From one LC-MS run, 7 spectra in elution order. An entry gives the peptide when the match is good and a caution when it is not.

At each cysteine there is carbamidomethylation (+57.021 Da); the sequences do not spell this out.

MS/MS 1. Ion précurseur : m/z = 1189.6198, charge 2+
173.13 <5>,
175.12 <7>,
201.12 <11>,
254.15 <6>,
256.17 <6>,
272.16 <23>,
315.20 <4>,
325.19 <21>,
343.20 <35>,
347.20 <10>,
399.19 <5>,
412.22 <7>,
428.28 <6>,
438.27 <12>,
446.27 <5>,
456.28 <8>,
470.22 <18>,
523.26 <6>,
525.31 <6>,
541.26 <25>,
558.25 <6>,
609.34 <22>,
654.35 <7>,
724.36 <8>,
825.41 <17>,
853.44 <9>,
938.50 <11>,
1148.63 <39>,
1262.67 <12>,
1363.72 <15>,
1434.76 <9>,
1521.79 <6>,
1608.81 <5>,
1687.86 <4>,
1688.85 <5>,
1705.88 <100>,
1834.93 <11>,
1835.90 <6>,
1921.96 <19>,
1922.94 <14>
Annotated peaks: 175.12 [y1], 347.20 [y3], 446.27 [y4], 609.34 [y5], 724.36 [y6], 825.41 [y7], 938.50 [y8], 1148.63 [y10], 1262.67 [y11], 1363.72 [y12], 1434.76 [y13], 1521.79 [y14], 1608.81 [y15], 1705.88 [y16], 853.44 [y16^2+], 1834.93 [y17], 1921.96 [y18], 201.12 [b2], 272.16 [b3], 343.20 [b4], 456.28 [b5], 1687.86 [y16-H2O], 1688.85 [y16-NH3], 254.15 [b3-H2O], 325.19 [b4-H2O], 438.27 [b5-H2O], 525.31 [b6-H2O], 654.35 [b7-H2O], 173.13 [a2], 315.20 [a4], 428.28 [a5], 256.17 [int. IAA], 558.25 [int. PSSATN]
Likeliest peptide: SIAALSEPSSATNPILTDYVATR selected as M+1
How sure: confident, 99%
Alternative assignments: none in contention
Modifications: none | Explained intensity: 85%

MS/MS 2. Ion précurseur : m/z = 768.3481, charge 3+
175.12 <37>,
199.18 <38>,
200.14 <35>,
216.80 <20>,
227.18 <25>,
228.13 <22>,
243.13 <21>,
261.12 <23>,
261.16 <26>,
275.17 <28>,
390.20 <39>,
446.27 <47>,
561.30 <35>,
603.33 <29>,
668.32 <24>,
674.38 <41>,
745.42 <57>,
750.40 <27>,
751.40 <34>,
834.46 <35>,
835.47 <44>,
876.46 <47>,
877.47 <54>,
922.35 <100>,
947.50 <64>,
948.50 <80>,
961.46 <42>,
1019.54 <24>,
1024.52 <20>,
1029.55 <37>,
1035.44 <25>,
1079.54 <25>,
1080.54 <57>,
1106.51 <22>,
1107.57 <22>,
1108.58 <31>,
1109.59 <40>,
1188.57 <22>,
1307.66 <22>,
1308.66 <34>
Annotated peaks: 275.17 [y3], 390.20 [y4], 922.35 [y9], 1035.44 [y10], 961.46 [b9], 200.14 [y2-H2O]
Likeliest peptide: TGVNEFLAEYAALGCEDADGAK selected as M+2
How sure: tentative, 60%
Alternative assignments: none in contention

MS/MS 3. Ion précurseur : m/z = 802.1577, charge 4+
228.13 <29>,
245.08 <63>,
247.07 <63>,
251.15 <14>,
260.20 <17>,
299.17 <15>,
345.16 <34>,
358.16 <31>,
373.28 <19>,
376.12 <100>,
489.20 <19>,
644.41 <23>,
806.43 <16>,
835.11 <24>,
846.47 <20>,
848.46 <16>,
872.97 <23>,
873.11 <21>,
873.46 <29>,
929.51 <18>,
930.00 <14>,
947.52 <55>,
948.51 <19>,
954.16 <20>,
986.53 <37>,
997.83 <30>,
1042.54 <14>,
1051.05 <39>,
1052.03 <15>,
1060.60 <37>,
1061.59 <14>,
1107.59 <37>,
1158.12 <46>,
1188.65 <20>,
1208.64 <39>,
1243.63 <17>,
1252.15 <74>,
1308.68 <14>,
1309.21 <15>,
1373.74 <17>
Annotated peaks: 260.20 [y2], 373.28 [y3], 644.41 [y5], 846.47 [y7], 947.52 [y8], 1060.60 [y9], 1188.65 [y10], 1373.74 [y12], 872.97 [y15^2+], 929.51 [y16^2+], 986.53 [y17^2+], 1051.05 [y18^2+], 1107.59 [y19^2+], 1158.12 [y20^2+], 1208.64 [y21^2+], 1252.15 [y22^2+], 835.11 [y22^3+], 1308.68 [y23^2+], 954.16 [y25^3+], 997.83 [y26^3+], 345.16 [b3], 1042.54 [y18-NH3^2+], 1243.63 [y22-NH3^2+], 228.13 [int. NL], 245.08 [int. DE], 247.07 [int. MD], 358.16 [int. DEL], 376.12 [int. MDE], 489.20 [int. MDEL], 873.46 [y15^2+ isotope]
Likeliest peptide: NVMDELSTTLENLKENNAQLTSDRDILK selected as M+1
How sure: confident, 99%
Alternative assignments: none in contention
Modifications: none | Explained intensity: 86%

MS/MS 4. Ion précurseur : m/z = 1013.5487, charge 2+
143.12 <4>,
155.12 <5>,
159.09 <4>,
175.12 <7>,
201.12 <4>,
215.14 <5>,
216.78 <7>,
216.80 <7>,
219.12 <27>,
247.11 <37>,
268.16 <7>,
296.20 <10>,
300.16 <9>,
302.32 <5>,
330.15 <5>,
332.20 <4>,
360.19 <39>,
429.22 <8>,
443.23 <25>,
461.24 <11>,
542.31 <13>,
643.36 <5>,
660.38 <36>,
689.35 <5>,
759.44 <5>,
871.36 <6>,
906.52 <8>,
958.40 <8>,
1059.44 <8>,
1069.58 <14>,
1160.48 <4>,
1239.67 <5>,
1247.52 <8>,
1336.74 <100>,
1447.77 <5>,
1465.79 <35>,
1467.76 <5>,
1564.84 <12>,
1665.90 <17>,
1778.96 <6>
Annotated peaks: 175.12 [y1], 660.38 [y6], 759.44 [y7], 906.52 [y8], 1069.58 [y9], 1239.67 [y11], 1336.74 [y12], 1465.79 [y13], 1564.84 [y14], 1665.90 [y15], 1778.96 [y16], 247.11 [b2], 360.19 [b3], 461.24 [b4], 689.35 [b6], 643.36 [y6-NH3], 1447.77 [y13-H2O], 296.20 [b3-CH4SO], 443.23 [b4-H2O], 542.31 [b5-H2O], 219.12 [a2], 332.20 [a3], 201.12 [int. TV], 215.14 [int. IT], 268.16 [int. PGL]
Likeliest peptide: M[Oxidation]VITVEPGLYFVPGFLAR selected as M+1
How sure: confident, 99%
Alternative assignments: none in contention
Modifications: oxidation on M1 | Explained intensity: 83%

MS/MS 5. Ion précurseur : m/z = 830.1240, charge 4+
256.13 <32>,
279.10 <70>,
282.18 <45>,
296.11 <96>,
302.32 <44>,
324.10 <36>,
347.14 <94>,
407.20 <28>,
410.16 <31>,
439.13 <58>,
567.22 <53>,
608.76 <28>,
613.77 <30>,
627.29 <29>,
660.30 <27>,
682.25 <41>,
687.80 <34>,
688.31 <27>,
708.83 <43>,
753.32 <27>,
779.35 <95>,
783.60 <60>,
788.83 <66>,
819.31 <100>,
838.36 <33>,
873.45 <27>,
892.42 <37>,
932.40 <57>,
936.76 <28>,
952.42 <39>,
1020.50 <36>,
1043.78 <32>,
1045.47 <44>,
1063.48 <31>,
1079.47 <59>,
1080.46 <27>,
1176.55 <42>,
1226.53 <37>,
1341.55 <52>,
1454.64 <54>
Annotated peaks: 279.10 [y2], 407.20 [y3], 567.22 [y4], 682.25 [y5], 819.31 [y6], 410.16 [y6^2+], 932.40 [y7], 1079.47 [y8], 1226.53 [y9], 613.77 [y9^2+], 1341.55 [y10], 1454.64 [y11], 1043.78 [y26^3+], 347.14 [b3], 1045.47 [b19^2+], 296.11 [int. CY-CO], 324.10 [int. CY], 439.13 [int. CYD]
Likeliest peptide: SVCYDEAGNRLHSAMAVLDFFLHDCKME selected as M+2
How sure: fairly confident, 90%
Alternative assignments: none in contention
Modifications: only the fixed ones | Explained intensity: 53%

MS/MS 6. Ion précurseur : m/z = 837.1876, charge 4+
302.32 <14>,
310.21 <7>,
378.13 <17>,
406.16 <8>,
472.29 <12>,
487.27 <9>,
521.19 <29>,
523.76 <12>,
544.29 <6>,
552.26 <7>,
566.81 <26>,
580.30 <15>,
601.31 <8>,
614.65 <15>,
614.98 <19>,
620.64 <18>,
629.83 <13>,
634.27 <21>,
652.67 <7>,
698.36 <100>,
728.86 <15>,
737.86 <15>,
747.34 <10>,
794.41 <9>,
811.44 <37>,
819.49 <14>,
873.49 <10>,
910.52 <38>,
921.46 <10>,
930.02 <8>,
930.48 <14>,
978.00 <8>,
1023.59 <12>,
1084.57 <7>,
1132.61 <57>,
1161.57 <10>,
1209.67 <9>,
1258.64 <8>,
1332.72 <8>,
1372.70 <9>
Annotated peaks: 487.27 [y4], 544.29 [y5], 601.31 [y6], 698.36 [y7], 811.44 [y8], 910.52 [y9], 1023.59 [y10], 1209.67 [y12], 1372.70 [y13], 523.76 [b11^2+], 580.30 [b12^2+], 1258.64 [b13], 629.83 [b13^2+], 737.86 [b15^2+], 794.41 [b16^2+], 930.48 [b19^2+], 620.64 [b19^3+], 1161.57 [b23^2+], 1084.57 [y21-H2O^2+], 728.86 [b15-H2O^2+], 921.46 [b19-H2O^2+], 978.00 [b20-H2O^2+], 310.21 [int. VLP], 552.26 [int. PGGPGW]
Likeliest peptide: GAHGVTVHTDALVSEIGNTLYDAIVLPGGPGWK selected as M+1
How sure: fairly confident, 90%
Alternative assignments: none in contention
Modifications: none | Explained intensity: 59%

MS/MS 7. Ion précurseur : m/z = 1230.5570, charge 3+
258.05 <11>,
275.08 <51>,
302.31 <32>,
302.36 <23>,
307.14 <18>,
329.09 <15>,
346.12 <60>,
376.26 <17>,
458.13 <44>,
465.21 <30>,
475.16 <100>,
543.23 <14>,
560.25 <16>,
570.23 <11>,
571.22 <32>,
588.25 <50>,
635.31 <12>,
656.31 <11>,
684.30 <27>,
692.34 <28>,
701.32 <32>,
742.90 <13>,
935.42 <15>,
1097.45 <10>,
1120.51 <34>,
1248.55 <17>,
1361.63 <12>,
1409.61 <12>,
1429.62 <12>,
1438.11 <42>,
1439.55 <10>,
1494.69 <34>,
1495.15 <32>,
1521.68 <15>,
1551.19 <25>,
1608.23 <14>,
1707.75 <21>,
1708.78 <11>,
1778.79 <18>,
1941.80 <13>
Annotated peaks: 307.14 [y2], 465.21 [y4], 635.31 [y6], 692.34 [y7], 935.42 [y9], 1120.51 [y11], 1248.55 [y12], 1361.63 [y13], 1521.68 [y14], 1707.75 [y15], 1778.79 [y16], 1409.61 [y25^2+], 1438.11 [y26^2+], 1494.69 [y27^2+], 1551.19 [y28^2+], 275.08 [b2], 346.12 [b3], 475.16 [b4], 588.25 [b5], 701.32 [b6], 1429.62 [y26-NH3^2+], 258.05 [b2-NH3], 329.09 [b3-NH3], 458.13 [b4-NH3], 570.23 [b5-H2O], 571.22 [b5-NH3], 684.30 [b6-NH3]
Likeliest peptide: CNAEIIIGSTDSVYSHYAWCLQGQNEGGIGTCK selected as M+1
How sure: confident, 99%
Alternative assignments: none in contention
Modifications: only the fixed ones | Explained intensity: 78%

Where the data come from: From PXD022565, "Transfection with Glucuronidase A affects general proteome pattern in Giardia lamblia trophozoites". The sample derives from Giardia duodenalis assemblage B. The study tests how stable transfection with a plasmid expressing a foreign gene (E. coli glucuronidase A, GusA, with a puromycin resistance marker) changes the whole proteome of Giardia lamblia WBC6 trophozoites. Untransfected and GusA-transfected trophozoites were compared by label-free shotgun proteomics with three biological replicates each and three repeat injections. Trophozoite pellets lysed in 8 M urea, reduced, alkylated, acetone precipitated, trypsin digested; 500 ng injected in triplicate on EASY-nLC 1000 C18 60 min gradient, Q Exactive HF, top-15 data-dependent acquisition. Conditions of this sample: strain: WBC6; material: trophozoites; genotype: wild type (untransfected); medium: modified TYI-S-33. Protein cleavage by trypsin. Acquired on Q Exactive HF with HCD.